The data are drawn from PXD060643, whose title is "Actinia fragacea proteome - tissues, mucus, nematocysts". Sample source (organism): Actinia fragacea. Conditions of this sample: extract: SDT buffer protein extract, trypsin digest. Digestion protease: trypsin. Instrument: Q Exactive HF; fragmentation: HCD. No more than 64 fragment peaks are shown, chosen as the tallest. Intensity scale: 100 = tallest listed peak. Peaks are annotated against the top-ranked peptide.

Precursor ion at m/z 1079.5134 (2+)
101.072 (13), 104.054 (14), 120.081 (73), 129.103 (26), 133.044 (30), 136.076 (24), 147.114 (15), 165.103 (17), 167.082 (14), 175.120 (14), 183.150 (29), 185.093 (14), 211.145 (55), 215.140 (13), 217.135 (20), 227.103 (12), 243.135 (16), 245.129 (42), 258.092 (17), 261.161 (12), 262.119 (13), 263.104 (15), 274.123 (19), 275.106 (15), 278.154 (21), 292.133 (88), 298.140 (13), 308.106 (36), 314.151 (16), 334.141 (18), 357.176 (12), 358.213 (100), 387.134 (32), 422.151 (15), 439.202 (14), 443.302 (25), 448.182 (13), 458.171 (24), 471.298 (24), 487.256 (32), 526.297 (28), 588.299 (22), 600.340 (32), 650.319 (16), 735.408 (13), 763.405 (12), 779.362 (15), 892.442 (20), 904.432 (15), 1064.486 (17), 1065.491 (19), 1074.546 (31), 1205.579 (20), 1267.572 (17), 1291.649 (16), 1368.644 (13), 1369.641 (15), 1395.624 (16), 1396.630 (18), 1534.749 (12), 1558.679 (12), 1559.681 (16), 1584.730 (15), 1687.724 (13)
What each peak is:
  292.133 y2+
  439.202 y3+
  1395.624 y12+
  1558.679 y13+
  1687.724 y14+
  211.145 b2+
  358.213 b3+
  471.298 b4+
  600.340 b5+
  763.405 b6+
  892.442 b7+
  1064.486 b9+
  1291.649 b11+
  1534.749 b13+
  274.123 y2-H2O+
  183.150 a2+
  443.302 a4+
  735.408 a6+
  422.151 int(NFC[+57.0215])
  448.182 int(DANF)
  487.256 int(PFIE)
  650.319 int(PFIEY)
  779.362 int(PFIEYE)
  101.072 imm(Q)
  120.081 imm(F)
  133.044 imm(C(cam))
  136.076 imm(Y)
  1065.491 b9+ 13C
  1396.630 y12+ 13C
  1559.681 y13+ 13C
Leading candidate: LPFIEYEGDKVQDANFC[+57.0215]I, 0.99
Modifications: carbamidomethylation on C17; Precursor mass error: +1.6 ppm; Intensity explained: 56%; Cleavages seen: 11 of 17; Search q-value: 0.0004; Neutral mass: 2157.012 Da; Peptide ends: one end was not made by the enzyme; Stretches of unproven order: L1-P2, G8-D9, K10-V11, Q12-D13, A14-N15, C17-I18